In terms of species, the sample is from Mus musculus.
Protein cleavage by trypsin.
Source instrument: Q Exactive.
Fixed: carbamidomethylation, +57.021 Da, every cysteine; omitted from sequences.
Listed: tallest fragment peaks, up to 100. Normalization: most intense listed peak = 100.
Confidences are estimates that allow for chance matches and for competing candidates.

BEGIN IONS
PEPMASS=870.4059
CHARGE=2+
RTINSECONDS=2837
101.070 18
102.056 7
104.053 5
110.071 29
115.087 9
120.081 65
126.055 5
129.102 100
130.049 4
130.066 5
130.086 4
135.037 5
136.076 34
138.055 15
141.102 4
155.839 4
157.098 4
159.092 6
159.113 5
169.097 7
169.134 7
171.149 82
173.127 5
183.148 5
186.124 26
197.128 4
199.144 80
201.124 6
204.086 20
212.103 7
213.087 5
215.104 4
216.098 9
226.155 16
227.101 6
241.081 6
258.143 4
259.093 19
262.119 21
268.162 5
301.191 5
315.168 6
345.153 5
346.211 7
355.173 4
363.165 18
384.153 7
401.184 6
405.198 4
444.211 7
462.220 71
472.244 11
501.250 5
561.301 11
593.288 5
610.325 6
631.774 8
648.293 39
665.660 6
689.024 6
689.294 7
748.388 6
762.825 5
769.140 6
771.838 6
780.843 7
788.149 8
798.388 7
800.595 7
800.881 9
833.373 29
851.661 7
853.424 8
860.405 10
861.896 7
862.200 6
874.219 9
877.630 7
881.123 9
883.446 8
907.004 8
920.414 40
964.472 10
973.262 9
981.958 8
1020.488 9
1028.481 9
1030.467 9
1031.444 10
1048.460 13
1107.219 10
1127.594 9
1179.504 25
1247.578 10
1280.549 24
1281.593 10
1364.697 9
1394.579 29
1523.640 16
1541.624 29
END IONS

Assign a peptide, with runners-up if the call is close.
VVFNTMQSGQWGKEE, very high, 99%

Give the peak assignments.
y3 (405.20), y4 (462.22), y5 (648.29), y7 (833.37), y8 (920.41), y9 (1048.46), y10 (1179.50), y11 (1280.55), y12 (1394.58), b2 (199.14), b3 (346.21), b5 (561.30), y1-H2O (130.05), y2-H2O (259.09), y4-H2O (444.21), y9-H2O (1030.47), y9-NH3 (1031.44), y11-H2O^2+ (631.77), y12-NH3^2+ (689.29), y13-H2O (1523.64), y13-NH3^2+ (762.83), a2 (171.15), precursor-NH3^2+ (861.90), internal-GK (186.12), internal-NT (216.10), internal-KE (258.14), internal-FN (262.12), internal-FNT-H2O (345.15), internal-FNT (363.17), immonium Q (101.07), immonium E (102.06), immonium M (104.05), immonium F (120.08), immonium W (159.09)

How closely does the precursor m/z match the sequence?
The expected m/z is 870.4065, making the error -0.7 ppm.

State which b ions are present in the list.
b2, b3 and b5.